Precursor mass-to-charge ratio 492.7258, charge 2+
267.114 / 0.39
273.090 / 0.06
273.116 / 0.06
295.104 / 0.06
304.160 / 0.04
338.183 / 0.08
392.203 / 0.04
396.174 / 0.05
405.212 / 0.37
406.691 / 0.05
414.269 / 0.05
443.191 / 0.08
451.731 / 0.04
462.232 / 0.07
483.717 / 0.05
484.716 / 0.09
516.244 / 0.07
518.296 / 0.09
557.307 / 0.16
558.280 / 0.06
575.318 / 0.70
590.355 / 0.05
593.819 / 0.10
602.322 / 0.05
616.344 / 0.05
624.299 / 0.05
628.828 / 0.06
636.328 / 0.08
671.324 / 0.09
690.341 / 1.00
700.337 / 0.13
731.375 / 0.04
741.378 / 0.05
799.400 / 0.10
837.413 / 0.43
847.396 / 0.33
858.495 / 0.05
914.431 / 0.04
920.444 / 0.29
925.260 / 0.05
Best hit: M[Oxidation]FDGLTER
Reliability: near certain
Other contenders: n/a
Modified residues: oxidation on M1; Theoretical neutral mass: 983.4382 Da; Share of listed intensity explained: 58%; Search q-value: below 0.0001; Protein match: Signal recognition particle protein (srp, A0A0H3CCF4); Position in protein: 1-8; Taxon: Caulobacter vibrioides; Measured neutral mass: 983.437 Da
Ion assignments:
m/z 267.114: a2
m/z 304.160: y2
m/z 405.212: y3
m/z 483.717: p-18^2
m/z 516.244: b5-64
m/z 518.296: y4
m/z 557.307: y5-18
m/z 575.318: y5
m/z 690.341: y6
m/z 837.413: y7

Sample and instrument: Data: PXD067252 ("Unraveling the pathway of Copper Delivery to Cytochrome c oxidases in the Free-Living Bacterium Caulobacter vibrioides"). Sample organism: Caulobacter vibrioides NA1000. Sample details: strain: NA1000; material: whole cells. Protease for the digest: trypsin. The peptides were measured on timsTOF Pro.